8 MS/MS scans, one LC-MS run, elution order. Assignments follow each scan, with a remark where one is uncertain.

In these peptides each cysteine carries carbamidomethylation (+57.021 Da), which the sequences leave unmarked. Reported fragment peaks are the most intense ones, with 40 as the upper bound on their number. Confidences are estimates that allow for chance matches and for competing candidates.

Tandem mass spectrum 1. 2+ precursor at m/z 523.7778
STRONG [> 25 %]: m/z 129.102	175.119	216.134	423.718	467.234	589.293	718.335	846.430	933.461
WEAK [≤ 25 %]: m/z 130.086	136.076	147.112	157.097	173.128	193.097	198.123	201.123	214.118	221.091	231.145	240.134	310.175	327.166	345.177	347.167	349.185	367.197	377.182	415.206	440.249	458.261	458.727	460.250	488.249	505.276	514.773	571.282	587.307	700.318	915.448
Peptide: ISKEEIGDR, probability 99%
Bonds covered: 7 of 8
Order not shown by the fragments: G7-D8
Annotated peaks:
173.128: a2
175.119: y1
198.123: int. SK-H2O
201.123: b2
216.134: int. SK
327.166: int. SKE-H2O
345.177: int. SKE
347.167: y3
415.206: y7-NH3^2+
423.718: y7^2+
440.249: b4-H2O
458.261: b4
460.250: y4
467.234: y8^2+
514.773: prec-H2O^2+
571.282: y5-H2O
587.307: b5
589.293: y5
700.318: y6-H2O
718.335: y6
846.430: y7
915.448: y8-H2O
933.461: y8

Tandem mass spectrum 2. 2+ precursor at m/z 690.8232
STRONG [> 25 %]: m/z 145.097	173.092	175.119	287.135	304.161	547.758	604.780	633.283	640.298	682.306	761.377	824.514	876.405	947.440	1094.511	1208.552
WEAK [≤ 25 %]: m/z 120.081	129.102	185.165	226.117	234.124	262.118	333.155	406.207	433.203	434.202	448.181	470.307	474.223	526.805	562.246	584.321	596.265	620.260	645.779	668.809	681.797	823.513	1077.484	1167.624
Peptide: TANFADKAEEER, probability 99%
Bonds covered: 11 of 11
Order not shown by the fragments: none
Annotated peaks:
120.081: immonium F
145.097: a2
173.092: b2
175.119: y1
234.124: int. NF-CO
262.118: int. NF
287.135: b3
304.161: y2
333.155: int. ANF
406.207: a4
433.203: y3
434.202: b4
448.181: int. NFAD
474.223: y8^2+
547.758: y9^2+
562.246: y4
596.265: y10-NH3^2+
604.780: y10^2+
620.260: b6
633.283: y5
640.298: y11^2+
682.306: prec-NH3^2+
761.377: y6
876.405: y7
947.440: y8
1077.484: b10
1094.511: y9
1208.552: y10

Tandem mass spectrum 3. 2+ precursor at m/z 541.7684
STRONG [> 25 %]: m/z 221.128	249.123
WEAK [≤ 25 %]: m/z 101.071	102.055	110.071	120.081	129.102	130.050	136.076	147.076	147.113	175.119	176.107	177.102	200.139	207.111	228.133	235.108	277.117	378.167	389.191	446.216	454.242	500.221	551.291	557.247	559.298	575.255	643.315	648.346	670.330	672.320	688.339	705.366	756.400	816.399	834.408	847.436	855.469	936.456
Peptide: TFLQTMADR, probability 70%
Annotated peaks:
101.071: immonium Q
120.081: immonium F
175.119: y1
221.128: a2
249.123: b2
575.255: y5-H2O
816.399: y7-H2O
834.408: y7

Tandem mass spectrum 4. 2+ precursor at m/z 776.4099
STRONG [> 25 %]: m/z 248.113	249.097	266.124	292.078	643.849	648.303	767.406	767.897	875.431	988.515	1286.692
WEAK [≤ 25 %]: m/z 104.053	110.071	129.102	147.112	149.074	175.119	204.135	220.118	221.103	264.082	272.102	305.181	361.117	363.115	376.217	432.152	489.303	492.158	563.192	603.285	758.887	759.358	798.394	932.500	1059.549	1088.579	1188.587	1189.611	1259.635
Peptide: QHPTGVSQLDLATGK, probability 99%
Bonds covered: 7 of 14
Order not shown by the fragments: Q1-H2, P3-V6, S7-D10
Annotated peaks:
110.071: immonium H
129.102: y1-H2O
147.112: y1
204.135: y2
248.113: b2-H2O
249.097: b2-NH3
266.124: b2
305.181: y3
376.217: y4
489.303: y5
603.285: b6-NH3
643.849: y13^2+
767.406: prec-H2O^2+
767.897: prec-NH3^2+
932.500: y9
1286.692: y13

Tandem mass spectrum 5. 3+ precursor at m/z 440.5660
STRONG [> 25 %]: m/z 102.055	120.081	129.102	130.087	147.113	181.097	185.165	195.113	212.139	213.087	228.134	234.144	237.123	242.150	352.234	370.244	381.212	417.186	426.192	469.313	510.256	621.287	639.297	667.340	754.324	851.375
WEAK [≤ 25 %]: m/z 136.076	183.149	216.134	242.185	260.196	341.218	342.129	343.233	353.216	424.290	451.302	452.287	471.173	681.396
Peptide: KLQVPDEEFSK, probability 99%
Bonds covered: 9 of 10
Order not shown by the fragments: K1-L2
Annotated peaks:
102.055: immonium E
120.081: immonium F
129.102: y1-H2O
130.087: y1-NH3
147.113: y1
213.087: int. PD
216.134: y2-H2O
228.134: int. QV
234.144: y2
242.150: int. LQ
242.185: b2
341.218: int. LQV
342.129: int. PDE
352.234: b3-H2O
353.216: b3-NH3
370.244: b3
381.212: y3
417.186: y7-H2O^2+
426.192: y7^2+
451.302: b4-H2O
452.287: b4-NH3
469.313: b4
471.173: int. PDEE
510.256: y4
621.287: y5-H2O
639.297: y5
681.396: b6
754.324: y6
851.375: y7

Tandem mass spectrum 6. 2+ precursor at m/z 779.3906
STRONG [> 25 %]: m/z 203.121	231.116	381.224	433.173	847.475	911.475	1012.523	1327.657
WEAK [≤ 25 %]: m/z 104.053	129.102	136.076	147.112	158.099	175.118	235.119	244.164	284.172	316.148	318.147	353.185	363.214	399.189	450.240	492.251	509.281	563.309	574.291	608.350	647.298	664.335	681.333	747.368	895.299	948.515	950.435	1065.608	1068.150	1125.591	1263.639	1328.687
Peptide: MVSDLTGM[Oxidation]VVQPHK, probability 99%
Bonds covered: 10 of 13
Order not shown by the fragments: M1-V2, G7-V9
Annotated peaks:
104.053: immonium M
129.102: y1-H2O
147.112: y1
203.121: a2
231.116: b2
235.119: int. PH
284.172: y2
316.148: int. SDL
318.147: b3
363.214: y3-H2O
381.224: y3
433.173: b4
492.251: y4-NH3
509.281: y4
563.309: y10^2+
608.350: y5
647.298: b6
664.335: y12^2+
847.475: y8-CH4SO
911.475: y8
950.435: b9
1012.523: y9
1327.657: y12

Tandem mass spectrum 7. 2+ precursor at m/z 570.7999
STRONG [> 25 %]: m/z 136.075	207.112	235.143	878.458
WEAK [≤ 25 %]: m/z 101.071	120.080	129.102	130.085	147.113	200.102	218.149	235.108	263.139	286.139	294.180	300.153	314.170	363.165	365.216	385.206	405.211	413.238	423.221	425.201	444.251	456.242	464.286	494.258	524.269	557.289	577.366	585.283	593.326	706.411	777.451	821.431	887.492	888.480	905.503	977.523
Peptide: YVGDIVAEFK, probability 99%
Bonds covered: 9 of 9
Order not shown by the fragments: none
Annotated peaks:
120.080: immonium F
129.102: y1-H2O
130.085: y1-NH3
136.075: immonium Y
147.113: y1
235.143: a2
263.139: b2
286.139: int. GDI
294.180: y2
300.153: int. VAE
385.206: int. VGDI
405.211: y3-H2O
413.238: int. IVAE
423.221: y3
494.258: y4
593.326: y5
706.411: y6
821.431: y7
878.458: y8
977.523: y9
Probable co-eluting peptide: SFQAELVFAK (2+), giving y2 218.149, b2 235.108, b3 363.165, y3 365.216, y4 464.286, y5 577.366, y7 777.451, y8 905.503

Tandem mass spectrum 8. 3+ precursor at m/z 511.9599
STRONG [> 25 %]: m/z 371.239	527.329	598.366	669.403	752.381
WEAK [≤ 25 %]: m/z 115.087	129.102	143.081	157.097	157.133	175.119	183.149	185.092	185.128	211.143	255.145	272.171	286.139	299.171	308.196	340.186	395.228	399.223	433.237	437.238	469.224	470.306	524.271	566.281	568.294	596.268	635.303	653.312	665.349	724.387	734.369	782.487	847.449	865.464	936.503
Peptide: SPPIEEVIAAGVVPR, probability 99%
Bonds covered: 12 of 14
Order not shown by the fragments: S1-P2, P3-I4
Annotated peaks:
115.087: int. AA-CO
143.081: int. AA
157.097: a2
157.133: int. IA-CO
175.119: y1
183.149: int. PI-CO
185.092: b2
185.128: int. IA
211.143: int. PI
255.145: y2-NH3
272.171: y2
299.171: int. AAGV
308.196: int. PPI
340.186: int. PIE
371.239: y3
395.228: b4
437.238: int. PPIE
470.306: y4
524.271: b5
527.329: y5
566.281: int. PPIEE
568.294: int. PIEEV
598.366: y6
635.303: b6-H2O
653.312: b6
665.349: int. PPIEEV
669.403: y7
724.387: a7
734.369: b7-H2O
752.381: b7
782.487: y8
847.449: b8-H2O
865.464: b8
936.503: b9

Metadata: The sample was sourced from Marchantia polymorpha. Conditions of this sample: run type: fraction series; material: thallus with rhizoids; pooled conditions: Tak-1, Tak-2, Mpfer-1, Mpmri-1; extract: strong cation exchange fractionation; fraction: SCX fraction 7. Proteins were digested with trypsin. Note that the data were acquired on Q Exactive Plus with HCD fragmentation.